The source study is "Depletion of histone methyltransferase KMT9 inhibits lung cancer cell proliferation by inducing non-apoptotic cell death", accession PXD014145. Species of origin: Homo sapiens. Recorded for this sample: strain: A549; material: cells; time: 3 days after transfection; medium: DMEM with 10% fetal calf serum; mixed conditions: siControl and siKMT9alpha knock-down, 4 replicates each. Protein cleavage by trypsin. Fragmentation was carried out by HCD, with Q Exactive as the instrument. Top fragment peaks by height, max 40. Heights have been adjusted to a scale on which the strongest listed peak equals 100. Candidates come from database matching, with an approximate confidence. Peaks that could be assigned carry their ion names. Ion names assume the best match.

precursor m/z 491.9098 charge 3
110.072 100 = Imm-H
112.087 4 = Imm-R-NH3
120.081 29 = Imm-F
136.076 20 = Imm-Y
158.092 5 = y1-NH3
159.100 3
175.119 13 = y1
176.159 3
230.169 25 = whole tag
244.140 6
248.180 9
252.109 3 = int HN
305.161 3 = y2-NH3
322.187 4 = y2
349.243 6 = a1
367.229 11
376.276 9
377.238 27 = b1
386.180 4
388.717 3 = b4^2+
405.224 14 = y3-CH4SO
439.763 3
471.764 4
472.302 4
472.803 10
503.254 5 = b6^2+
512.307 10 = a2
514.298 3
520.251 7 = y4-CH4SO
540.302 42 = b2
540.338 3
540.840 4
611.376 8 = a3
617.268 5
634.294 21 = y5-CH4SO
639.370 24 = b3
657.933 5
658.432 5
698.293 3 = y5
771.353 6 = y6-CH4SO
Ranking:
1. (+229.16)-FYVHNDM(+15.99)FR	99%
Modified residues: a TMT 6/10/11-plex tag on the N-terminus and oxidation on M7
Matched intensity: 81%
Bond coverage: 7 of 8
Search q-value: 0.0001
Precursor neutral mass: 1472.708 Da
Residues the ladder does not order: N5-D6